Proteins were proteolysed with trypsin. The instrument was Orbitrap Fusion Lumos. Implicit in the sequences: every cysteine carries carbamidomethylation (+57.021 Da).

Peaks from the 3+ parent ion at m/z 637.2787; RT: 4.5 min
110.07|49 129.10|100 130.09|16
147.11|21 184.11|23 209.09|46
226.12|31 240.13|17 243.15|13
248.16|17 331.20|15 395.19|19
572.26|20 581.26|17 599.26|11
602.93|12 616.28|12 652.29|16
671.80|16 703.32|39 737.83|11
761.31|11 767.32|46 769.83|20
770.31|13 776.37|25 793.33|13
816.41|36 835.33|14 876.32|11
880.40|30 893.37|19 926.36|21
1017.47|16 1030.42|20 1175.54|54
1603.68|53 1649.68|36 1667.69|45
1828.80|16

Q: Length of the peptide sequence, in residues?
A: 16 residues long.

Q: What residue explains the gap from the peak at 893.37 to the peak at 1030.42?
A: The gap amounts to 137.05; the matching residue is histidine (H) at residue mass 137.06.

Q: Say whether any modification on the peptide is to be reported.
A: Yes. Modification(s): oxidation on M14.

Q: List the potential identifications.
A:
- NKEDQYDHLDAADM[Oxidation]TK | 0.99

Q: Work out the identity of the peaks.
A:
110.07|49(H immonium) 129.10|100(y1-H2O) 130.09|16(y1-NH3)
147.11|21(y1) 184.11|23(none) 209.09|46(none)
226.12|31(b2-NH3) 240.13|17(none) 243.15|13(b2)
248.16|17(y2) 331.20|15(y3-CH4SO) 395.19|19(y3)
572.26|20(b9++) 581.26|17(y5) 599.26|11(y15+++)
602.93|12(none) 616.28|12(none) 652.29|16(y6)
671.80|16(none) 703.32|39(y7-CH4SO) 737.83|11(y13-CH4SO++)
761.31|11(b6-NH3) 767.32|46(y7) 769.83|20(y13++)
770.31|13(none) 776.37|25(none) 793.33|13(none)
816.41|36(none) 835.33|14(none) 876.32|11(b7-NH3)
880.40|30(y8) 893.37|19(b7) 926.36|21(none)
1017.47|16(y9) 1030.42|20(b8) 1175.54|54(none)
1603.68|53(y14-CH4SO) 1649.68|36(y14-H2O) 1667.69|45(y14)
1828.80|16(none)